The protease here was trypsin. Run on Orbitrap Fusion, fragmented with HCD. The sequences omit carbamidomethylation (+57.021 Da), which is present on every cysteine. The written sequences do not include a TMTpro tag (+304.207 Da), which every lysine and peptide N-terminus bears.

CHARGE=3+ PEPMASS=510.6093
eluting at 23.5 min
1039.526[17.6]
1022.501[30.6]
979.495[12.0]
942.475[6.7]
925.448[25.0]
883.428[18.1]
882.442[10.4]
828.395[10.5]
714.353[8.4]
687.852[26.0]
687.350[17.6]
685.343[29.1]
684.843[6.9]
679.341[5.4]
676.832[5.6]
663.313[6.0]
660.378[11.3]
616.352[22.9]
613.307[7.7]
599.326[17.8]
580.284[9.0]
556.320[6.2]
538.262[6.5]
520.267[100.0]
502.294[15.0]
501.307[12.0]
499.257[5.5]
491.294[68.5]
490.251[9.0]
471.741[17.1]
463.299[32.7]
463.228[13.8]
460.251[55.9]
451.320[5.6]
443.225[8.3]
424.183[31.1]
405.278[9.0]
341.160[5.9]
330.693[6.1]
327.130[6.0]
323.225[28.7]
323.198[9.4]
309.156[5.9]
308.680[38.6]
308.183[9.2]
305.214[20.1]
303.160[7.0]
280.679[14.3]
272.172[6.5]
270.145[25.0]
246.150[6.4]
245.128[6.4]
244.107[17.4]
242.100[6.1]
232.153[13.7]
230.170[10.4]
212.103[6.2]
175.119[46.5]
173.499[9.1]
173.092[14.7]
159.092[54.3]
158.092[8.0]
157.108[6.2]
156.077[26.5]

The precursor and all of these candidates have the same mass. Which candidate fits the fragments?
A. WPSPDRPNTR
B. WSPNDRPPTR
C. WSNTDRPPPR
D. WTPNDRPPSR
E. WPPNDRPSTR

E, peptide WPPNDRPSTR. Matching the b and y ions to the spectrum gives 6 for A, 4 for B, 5 for C, 4 for D and 9 for E.

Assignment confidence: confident
Assignments: {"y9++": 520.267, "b1": 491.294, "y4": 460.251, "Imm-W": 159.092, "y1": 175.119, "y5++": 308.680, "a1": 463.299, "int. PPND": 424.183, "y9-NH3": 1022.501, "y8-NH3": 925.448, "y5": 616.352, "cleaved tag": 305.214, "y5-NH3": 599.326, "y9": 1039.526, "y8++": 471.741, "y8-NH3++": 463.228, "y7-NH3": 828.395, "int. PPNDR": 580.284, "y6-NH3": 714.353, "y4-NH3": 443.225, "y1-NH3": 158.092, "y8": 942.475, "y1-H2O": 157.108, "int. PN": 212.103, "int. PND": 327.130, "int. PPN": 309.156}